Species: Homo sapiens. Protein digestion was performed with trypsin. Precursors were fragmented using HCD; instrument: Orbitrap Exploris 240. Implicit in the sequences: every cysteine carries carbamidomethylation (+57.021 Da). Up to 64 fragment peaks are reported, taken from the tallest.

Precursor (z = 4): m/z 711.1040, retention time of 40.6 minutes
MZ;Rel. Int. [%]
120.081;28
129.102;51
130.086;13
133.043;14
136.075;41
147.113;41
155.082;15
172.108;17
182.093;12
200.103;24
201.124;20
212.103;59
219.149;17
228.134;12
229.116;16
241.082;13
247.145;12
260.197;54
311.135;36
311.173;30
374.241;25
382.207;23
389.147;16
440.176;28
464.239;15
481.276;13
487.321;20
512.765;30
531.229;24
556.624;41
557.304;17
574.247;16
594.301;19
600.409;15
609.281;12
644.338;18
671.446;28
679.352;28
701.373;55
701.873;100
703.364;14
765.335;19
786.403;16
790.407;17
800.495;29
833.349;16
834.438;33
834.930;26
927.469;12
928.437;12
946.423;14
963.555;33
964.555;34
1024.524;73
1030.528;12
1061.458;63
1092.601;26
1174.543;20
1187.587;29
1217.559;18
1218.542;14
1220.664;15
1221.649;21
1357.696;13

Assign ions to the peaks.
147.113 [y1 +K]; 260.197 [y2 +L]; 790.407 [y7]; 927.469 [y8 +H]; 464.239 [y8++]; 1024.524 [y9 +P]; 512.765 [y9++]; 1187.587 [y10 +Y]; 594.301 [y10++]; 1357.696 [y12 +AV]; 679.352 [y12++]; 834.438 [y15++ +PNV]; 556.624 [y15+++]; 229.116 [b2 +ID]; 389.147 [b3 +C]; 946.423 [b8]; 1061.458 [b9 +D]; 531.229 [b9++]; 1174.543 [b10 +I]; 129.102 [y1-H2O]; 130.086 [y1-NH3]; 201.124 [a2]; 311.173 [PNV internal]; 382.207 [PNVA internal]; 481.276 [PNVAV internal]; 644.338 [PNVAVY internal]; 133.043 [imm(C(cam))]; 136.075 [imm(Y)]

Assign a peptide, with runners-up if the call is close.
IDCVSKNEDIPNVAVYPHNGMIDLK - very strong, 99%
Likely co-fragmented peptide: QAQEYEALLNIK/2 at m/z 710.38, with 200.103 [b2]; 374.241 [y3]; 487.321 [y4]; 600.409 [y5]; 671.446 [y6]; 963.555 [y8]